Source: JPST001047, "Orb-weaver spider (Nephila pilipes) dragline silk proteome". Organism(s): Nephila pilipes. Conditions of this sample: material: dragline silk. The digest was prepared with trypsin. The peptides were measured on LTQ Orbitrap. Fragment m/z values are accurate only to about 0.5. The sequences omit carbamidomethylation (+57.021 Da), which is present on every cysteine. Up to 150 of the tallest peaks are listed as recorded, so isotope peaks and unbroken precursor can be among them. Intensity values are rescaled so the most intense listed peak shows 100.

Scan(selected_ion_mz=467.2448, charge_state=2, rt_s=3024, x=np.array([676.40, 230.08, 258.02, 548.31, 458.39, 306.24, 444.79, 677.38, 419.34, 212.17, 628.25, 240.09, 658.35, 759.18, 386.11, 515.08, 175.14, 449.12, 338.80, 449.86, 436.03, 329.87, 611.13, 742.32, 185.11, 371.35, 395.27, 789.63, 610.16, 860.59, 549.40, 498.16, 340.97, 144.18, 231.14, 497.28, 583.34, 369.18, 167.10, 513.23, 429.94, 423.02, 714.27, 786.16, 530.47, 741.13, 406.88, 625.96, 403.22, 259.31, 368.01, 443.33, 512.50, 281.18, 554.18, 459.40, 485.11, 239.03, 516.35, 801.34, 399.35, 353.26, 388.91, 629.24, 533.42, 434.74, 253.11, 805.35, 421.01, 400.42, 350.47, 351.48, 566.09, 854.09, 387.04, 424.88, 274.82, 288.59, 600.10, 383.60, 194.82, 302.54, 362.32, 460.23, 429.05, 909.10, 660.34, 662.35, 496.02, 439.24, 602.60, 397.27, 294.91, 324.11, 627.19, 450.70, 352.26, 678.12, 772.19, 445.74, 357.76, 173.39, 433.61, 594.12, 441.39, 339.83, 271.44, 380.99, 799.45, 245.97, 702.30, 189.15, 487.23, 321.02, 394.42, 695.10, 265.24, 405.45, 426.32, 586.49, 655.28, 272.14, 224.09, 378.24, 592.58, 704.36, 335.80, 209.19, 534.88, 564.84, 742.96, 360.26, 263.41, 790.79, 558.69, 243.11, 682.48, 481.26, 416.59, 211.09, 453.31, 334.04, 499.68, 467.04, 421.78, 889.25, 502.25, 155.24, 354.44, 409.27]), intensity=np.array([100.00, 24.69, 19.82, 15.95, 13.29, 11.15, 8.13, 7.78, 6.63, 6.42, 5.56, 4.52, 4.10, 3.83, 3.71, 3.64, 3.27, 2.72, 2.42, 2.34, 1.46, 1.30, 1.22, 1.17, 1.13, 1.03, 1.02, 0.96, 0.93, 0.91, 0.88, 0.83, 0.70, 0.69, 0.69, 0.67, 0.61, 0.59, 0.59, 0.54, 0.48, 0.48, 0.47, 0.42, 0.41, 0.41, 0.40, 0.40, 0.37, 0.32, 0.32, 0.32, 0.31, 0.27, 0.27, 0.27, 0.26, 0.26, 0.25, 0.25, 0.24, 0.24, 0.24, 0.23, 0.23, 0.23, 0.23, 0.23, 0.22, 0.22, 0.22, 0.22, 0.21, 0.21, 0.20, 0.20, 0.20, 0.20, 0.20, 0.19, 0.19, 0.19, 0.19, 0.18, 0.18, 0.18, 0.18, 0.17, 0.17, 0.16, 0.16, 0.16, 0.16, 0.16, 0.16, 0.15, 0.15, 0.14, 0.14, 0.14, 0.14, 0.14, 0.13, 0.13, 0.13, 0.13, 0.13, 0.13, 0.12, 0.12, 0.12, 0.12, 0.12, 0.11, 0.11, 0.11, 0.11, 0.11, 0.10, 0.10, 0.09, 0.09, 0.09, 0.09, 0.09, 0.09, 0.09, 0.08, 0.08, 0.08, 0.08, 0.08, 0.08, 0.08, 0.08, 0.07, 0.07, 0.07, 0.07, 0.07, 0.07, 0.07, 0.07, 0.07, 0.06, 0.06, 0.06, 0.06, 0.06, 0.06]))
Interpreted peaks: 175.14 [y1 +R], 306.24 [y2 +M], 419.34 [y3 +L], 548.31 [y4 +E], 676.40 [y5 +Q], 338.80 [y5^2], 258.02 [b3 +GSL], 386.11 [b4 +Q], 515.08 [b5 +E], 628.25 [b6 +L], 759.18 [b7 +M], 658.35 [y5-H2O], 240.09 [b3-H2O], 230.08 [a3], 458.39 [parent-H2O^2], 387.04 [b4+i], 549.40 [y4+i], 629.24 [b6+i], 677.38 [y5+i]
Putative peptide: GSLQELMR (almost certain, 99%)
Formula: C38H68N12O13S
Theoretical neutral mass: 932.4750 Da
Precursor mass error: +0.1 ppm
Matched intensity: 81%
Bonds covered: 5 of 7
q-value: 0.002
Protein: Major ampullate spidroin 3B variant 1 (MaSp3B1, A0A8X6QY90)
Protein's organism: Nephila pilipes
Precursor neutral mass: 932.475 Da
Order taken from the database: G1-L3